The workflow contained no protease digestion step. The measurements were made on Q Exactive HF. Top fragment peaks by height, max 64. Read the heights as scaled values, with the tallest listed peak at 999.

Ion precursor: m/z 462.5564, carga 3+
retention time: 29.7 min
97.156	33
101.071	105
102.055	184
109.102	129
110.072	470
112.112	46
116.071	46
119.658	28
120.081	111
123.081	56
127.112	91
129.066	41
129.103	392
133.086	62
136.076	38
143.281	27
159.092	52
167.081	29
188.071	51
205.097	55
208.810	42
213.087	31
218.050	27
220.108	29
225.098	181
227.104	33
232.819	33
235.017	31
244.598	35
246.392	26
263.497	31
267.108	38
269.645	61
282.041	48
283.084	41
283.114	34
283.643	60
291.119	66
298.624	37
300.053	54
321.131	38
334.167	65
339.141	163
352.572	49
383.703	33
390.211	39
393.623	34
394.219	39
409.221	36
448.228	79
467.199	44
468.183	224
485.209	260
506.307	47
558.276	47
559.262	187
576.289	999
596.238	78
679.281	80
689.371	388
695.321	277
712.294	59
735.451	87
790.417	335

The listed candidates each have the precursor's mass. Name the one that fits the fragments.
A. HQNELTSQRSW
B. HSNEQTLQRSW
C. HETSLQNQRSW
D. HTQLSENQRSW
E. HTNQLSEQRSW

B, i.e. HSNEQTLQRSW.

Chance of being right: 0.99
Annotation: y(4) 576.289 | imm. H 110.072 | y(5) 689.371 | y(6) 790.417 | b(4) 468.183 | y(4)-NH3 559.262 | imm. E 102.055 | b(2) 225.098 | b(3) 339.141 | imm. Q 101.071 | b(6)-H2O 679.281 | y(3) 448.228 | b(5) 596.238 | y(1) 205.097 | imm. W 159.092 | y(4)-H2O 558.276 | b(3)-H2O 321.131 | b(5)++ 298.624